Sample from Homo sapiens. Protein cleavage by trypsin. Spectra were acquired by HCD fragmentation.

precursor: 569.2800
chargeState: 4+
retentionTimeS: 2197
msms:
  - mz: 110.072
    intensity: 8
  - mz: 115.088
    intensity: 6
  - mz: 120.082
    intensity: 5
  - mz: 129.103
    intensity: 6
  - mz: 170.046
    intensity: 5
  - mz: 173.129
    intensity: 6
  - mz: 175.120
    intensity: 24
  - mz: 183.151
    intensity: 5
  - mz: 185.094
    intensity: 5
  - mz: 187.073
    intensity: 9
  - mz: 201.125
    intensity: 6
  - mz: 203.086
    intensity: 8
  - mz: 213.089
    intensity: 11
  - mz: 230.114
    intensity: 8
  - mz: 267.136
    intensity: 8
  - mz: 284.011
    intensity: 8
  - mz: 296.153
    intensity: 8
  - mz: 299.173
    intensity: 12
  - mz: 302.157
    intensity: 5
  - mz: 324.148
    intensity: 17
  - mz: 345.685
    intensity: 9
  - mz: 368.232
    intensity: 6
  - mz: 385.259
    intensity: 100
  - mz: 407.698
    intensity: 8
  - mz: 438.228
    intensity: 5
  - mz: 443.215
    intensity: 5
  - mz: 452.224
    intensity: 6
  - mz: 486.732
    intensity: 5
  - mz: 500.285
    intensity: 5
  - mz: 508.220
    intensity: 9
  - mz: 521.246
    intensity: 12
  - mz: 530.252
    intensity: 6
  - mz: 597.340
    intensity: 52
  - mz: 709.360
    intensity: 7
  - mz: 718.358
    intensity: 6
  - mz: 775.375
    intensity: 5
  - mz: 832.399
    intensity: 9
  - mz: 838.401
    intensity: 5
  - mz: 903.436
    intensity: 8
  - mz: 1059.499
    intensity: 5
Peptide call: TGPHDPLGGASSLGEATEPDPLR, 90%
Mods: none
Molecular formula: C96H152N28O36
Calculated mass: 2273.0924 Da
Peaks accounted for: 110.072 = H immonium, 173.129 = int SL-CO, 175.120 = y(1), 185.094 = int DP-CO, 187.073 = int GE, 201.125 = int SL, 213.089 = int DP, 299.173 = y(5)^2, 368.232 = y(3)-NH3, 385.259 = y(3), 407.698 = b(9)-H2O^2, 443.215 = b(10)-H2O^2, 452.224 = b(10)^2, 486.732 = b(11)-H2O^2, 500.285 = y(4), 508.220 = b(5), 530.252 = b(12)-H2O^2, 597.340 = y(5), 709.360 = y(6)-NH3, 718.358 = b(7), 775.375 = b(8), 832.399 = b(9), 903.436 = b(10), 1059.499 = b(12)-H2O